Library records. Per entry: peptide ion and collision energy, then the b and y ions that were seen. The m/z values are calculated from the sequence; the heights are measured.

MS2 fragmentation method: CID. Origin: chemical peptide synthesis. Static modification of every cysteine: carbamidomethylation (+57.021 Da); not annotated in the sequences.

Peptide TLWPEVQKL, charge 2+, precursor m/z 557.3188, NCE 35
215.139	18	b2+
244.166	1	y4++
260.197	6	y2+
308.687	1	y5++
357.213	2	y6++
388.255	2	y3+
401.218	31	b3+
450.253	100	y7++
487.324	2	y4+
491.771	17	b8++
498.271	1	b4+
506.795	1	y8++
616.366	1	y5+
627.314	1	b5+
713.419	84	y6+
726.382	3	b6+
854.441	10	b7+
899.499	54	y7+
982.536	2	b8+
1012.583	1	y8+

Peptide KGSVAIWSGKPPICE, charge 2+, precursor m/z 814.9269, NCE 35
273.156	1	b3+
308.091	6	y2+
372.224	4	b4+
415.232	1	b8++
421.175	1	y3+
443.261	6	b5+
444.218	2	y8++
507.790	1	b10++
518.228	6	y4+
537.258	1	y9++
556.317	26	b11++
556.345	26	b6+
604.843	1	b12++
615.281	100	y5+
629.318	1	y11++
661.385	13	b13++
722.369	1	y13++
741.400	31	b14++
742.425	29	b7+
743.376	13	y6+
750.879	9	y14++
800.397	18	y7+
829.457	8	b8+
886.478	6	b9+
887.429	29	y8+
1014.573	57	b10+
1073.508	49	y9+
1111.626	4	b11+
1186.593	14	y10+
1208.679	1	b12+
1257.630	8	y11+
1321.763	6	b13+
1356.698	1	y12+
1443.730	1	y13+
1481.793	1	b14+
1500.752	3	y14+

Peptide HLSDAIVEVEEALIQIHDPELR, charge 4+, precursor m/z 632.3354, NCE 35
209.126	1	y3++
227.108	1	b4++
251.150	1	b2+
256.133	1	y6+++
288.203	3	y2+
315.166	1	y5++
319.169	2	b6++
338.182	1	b3+
368.703	18	b7++
374.208	1	y9+++
383.696	4	y6++
411.903	1	y10+++
417.246	1	y3+
433.224	28	b8++
435.582	1	y11+++
440.238	14	y7++
453.209	2	b4+
482.759	41	b9++
504.267	22	y8++
514.298	6	y4+
521.611	7	y13+++
524.246	10	b5+
547.280	19	b10++
554.633	19	y14+++
560.809	92	y9++
597.648	23	y15+++
611.801	28	b11++
617.351	60	y10++
633.339	1	b17+++
637.330	25	b6+
647.320	32	b12++
652.870	49	y11++
668.365	1	y17+++
671.681	1	b18+++
692.044	1	y18+++
703.862	48	b13++
704.032	48	b19+++
717.391	63	y12++
730.386	1	y19+++
736.399	23	b7+
747.046	3	b20+++
759.397	1	y20+++
760.404	32	b14++
766.384	2	y6+
781.912	100	y13++
797.092	1	y21+++
824.433	6	b15++
831.446	61	y14++
865.441	32	b8+
879.468	1	y7+
880.975	3	b16++
895.968	45	y15++
945.502	14	y16++
949.505	1	b17++
964.510	9	b9+
1007.018	1	b18++
1007.527	1	y8+
1055.544	1	b19++
1093.552	1	b10+
1222.595	1	b11+
1293.632	2	b12+
1406.716	1	b13+

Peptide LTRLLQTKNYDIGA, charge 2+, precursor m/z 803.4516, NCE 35
260.160	1	y3+
371.240	10	b3+
375.187	2	y4+
390.698	1	y7++
441.222	1	y8++
477.808	1	b8++
484.324	9	b4+
505.251	1	y9++
534.830	8	b9++
538.251	3	y5+
597.408	33	b5+
616.362	24	b10++
618.335	3	y11++
652.294	5	y6+
673.875	100	b11++
696.386	9	y12++
725.467	51	b6+
730.417	60	b12++
746.910	6	y13++
758.928	45	b13++
780.389	15	y7+
826.515	21	b7+
881.436	11	y8+
954.609	35	b8+
1009.495	4	y9+
1068.652	17	b9+
1122.579	3	y10+
1231.716	7	b10+
1235.663	3	y11+
1346.743	6	b11+
1391.764	1	y12+
1516.848	1	b13+

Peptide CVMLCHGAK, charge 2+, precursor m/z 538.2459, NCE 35
218.150	1	y2+
260.106	33	b2+
275.171	8	y3+
343.176	2	y6++
391.147	23	b3+
401.164	1	b6++
408.696	7	y7++
412.230	10	y4+
458.231	7	y8++
504.231	6	b4+
572.261	26	y5+
664.262	4	b5+
685.345	36	y6+
801.320	14	b6+
816.385	100	y7+
858.342	4	b7+
915.454	1	y8+
929.379	16	b8+

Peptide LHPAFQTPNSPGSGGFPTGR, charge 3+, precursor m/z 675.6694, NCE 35
215.624	1	y4++
232.140	2	y2+
251.150	21	b2+
289.158	2	y5++
317.669	1	y6++
333.188	2	y3+
348.203	1	b3+
398.211	3	b7++
430.241	43	y4+
446.737	1	b8++
466.733	100	y10++
503.759	4	b9++
510.249	24	y11++
547.275	45	b10++
566.309	6	b5+
567.270	6	y12++
577.309	12	y5+
595.801	14	b11++
615.797	91	y13++
624.312	9	b12++
634.331	23	y6+
666.321	46	y14++
667.828	8	b13++
691.352	27	y7+
694.367	24	b6+
696.339	14	b14++
724.849	7	b15++
778.384	15	y8+
795.415	48	b7+
798.384	38	b16++
803.884	4	y16++
835.406	16	y9+
839.403	1	y17++
846.910	2	b17++
887.929	49	y18++
892.468	2	b8+
897.434	7	b18++
925.945	3	b19++
932.458	61	y10+
1006.510	13	b9+
1019.490	7	y11+
1093.542	33	b10+
1133.533	3	y12+
1190.595	1	b11+
1230.586	3	y13+
1247.617	1	b12+
1331.634	1	y14+
1334.649	1	b13+
1595.760	1	b16+

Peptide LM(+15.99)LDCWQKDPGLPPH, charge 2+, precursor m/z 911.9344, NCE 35
350.182	45	y3+
374.211	2	b3+
463.266	2	y4+
489.238	3	b4+
520.288	1	y5+
546.254	1	b8++
617.341	90	y6+
649.268	4	b5+
652.294	3	b10++
667.819	4	y11++
725.333	2	y12++
732.367	18	y7+
737.347	5	b12++
781.875	6	y13++
785.873	3	b13++
834.400	4	b14++
835.348	5	b6+
855.392	5	y14++
860.462	6	y8+
963.406	6	b7+
988.521	4	y9+
1091.501	3	b8+
1174.600	2	y10+
1206.528	100	b9+
1303.581	1	b10+
1334.631	4	y11+
1360.602	1	b11+
1449.658	1	y12+
1473.687	63	b12+
1562.742	1	y13+
1570.739	1	b13+
1667.792	1	b14+